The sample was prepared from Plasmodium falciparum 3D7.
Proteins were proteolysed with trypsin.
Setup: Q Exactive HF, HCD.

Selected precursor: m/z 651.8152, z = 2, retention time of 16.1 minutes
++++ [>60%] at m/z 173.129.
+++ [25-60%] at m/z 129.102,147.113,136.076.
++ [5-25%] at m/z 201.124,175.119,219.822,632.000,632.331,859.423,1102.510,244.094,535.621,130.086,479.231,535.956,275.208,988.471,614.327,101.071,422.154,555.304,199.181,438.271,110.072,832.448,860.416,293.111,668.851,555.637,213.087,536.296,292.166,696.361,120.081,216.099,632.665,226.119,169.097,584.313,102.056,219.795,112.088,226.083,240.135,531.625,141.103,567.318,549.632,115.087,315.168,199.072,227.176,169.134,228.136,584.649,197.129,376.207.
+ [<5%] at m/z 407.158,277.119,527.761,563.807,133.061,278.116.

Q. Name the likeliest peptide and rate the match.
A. SLNEYEEYKK
Certainty: 0.99

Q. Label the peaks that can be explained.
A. 102.056 -> imm E, 129.102 -> y1-H2O, 130.086 -> y1-NH3, 136.076 -> imm Y, 147.113 -> y1, 173.129 -> a2, 201.124 -> b2, 275.208 -> y2, 315.168 -> b3, 407.158 -> int NEY, 422.154 -> int EYE, 438.271 -> y3, 567.318 -> y4, 696.361 -> y5, 859.423 -> y6, 988.471 -> y7, 1102.510 -> y8

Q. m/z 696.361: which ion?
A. That peak, m/z 696.361, is y5: the last 5 residues (EEYKK), charge 1+.

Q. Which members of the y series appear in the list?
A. y1, y2, y3, y4, y5, y6, y7 and y8.

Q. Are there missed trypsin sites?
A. 1, on the C-terminal side of K9.